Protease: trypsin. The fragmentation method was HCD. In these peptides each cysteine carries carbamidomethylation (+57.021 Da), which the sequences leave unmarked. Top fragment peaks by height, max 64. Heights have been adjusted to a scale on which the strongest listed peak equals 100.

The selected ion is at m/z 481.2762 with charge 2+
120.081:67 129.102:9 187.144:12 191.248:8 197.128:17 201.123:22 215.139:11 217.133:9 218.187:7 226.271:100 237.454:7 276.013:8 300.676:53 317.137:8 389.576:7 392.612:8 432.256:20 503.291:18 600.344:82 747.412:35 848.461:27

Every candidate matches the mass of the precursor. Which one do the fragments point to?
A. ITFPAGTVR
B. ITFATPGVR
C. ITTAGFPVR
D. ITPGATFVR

A. Tally of matched b and y ions: 7 for A, 5 for B, 3 for C and 3 for D.

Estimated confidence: secure, 99%
Assignments: F immonium at 120.081, a_2 at 187.144, b_2-H2O at 197.128, TV internal at 201.123, b_2 at 215.139, y_6 2+ at 300.676, y_4 at 432.256, y_5 at 503.291, y_6 at 600.344, y_7 at 747.412, y_8 at 848.461